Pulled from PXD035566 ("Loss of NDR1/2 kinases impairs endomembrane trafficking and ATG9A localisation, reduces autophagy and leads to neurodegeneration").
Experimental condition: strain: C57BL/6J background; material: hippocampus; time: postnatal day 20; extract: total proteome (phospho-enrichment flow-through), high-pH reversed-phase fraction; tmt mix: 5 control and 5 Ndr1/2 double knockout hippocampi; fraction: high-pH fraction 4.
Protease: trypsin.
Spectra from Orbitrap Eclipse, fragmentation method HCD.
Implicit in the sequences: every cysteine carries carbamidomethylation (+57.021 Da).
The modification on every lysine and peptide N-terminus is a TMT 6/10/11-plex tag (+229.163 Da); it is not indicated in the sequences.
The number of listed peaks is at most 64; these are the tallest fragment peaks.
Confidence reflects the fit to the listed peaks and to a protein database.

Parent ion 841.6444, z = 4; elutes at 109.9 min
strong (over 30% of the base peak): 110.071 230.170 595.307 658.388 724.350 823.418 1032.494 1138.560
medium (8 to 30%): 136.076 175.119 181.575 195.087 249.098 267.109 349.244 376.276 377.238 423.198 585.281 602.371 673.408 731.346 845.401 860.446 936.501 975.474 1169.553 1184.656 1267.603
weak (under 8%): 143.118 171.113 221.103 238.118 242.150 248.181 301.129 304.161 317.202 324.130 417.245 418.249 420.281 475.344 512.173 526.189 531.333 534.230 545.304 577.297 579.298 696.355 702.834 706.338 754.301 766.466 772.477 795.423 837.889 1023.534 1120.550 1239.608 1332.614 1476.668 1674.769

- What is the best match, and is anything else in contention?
  FW(diox)EVISDEHGIDPTGSYHGDSDLQLER (0.90)

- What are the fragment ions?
  110.07 immonium H; 136.08 immonium Y; 143.12 internal GI-CO; 171.11 internal GI; 175.12 y1; 195.09 internal HG; 230.17 intact tag; 242.15 internal LQ; 249.10 internal EH-H2O; 267.11 internal EH; 301.13 internal YH; 304.16 y2; 324.13 internal EHG; 349.24 a1; 377.24 b1; 417.25 y3; 423.20 internal HGID; 545.30 y4; 577.30 b2-H2O; 585.28 y10^2; 595.31 b2; 658.39 y5; 696.36 a3; 702.83 b9^2; 706.34 b3-H2O; 724.35 b3; 731.35 b10^2; 795.42 a4; 823.42 b4; 837.89 y15^2; 845.40 b12^2; 860.45 y7; 936.50 b5; 975.47 y8; 1023.53 b6; 1032.49 y9; 1120.55 b7-H2O; 1138.56 b7; 1169.55 y10; 1239.61 a8; 1267.60 b8; 1332.61 y11; 1476.67 y13; 1674.77 y15

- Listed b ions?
  b1, b2, b3, b4, b5, b6, b7, b8, b9, b10 and b12.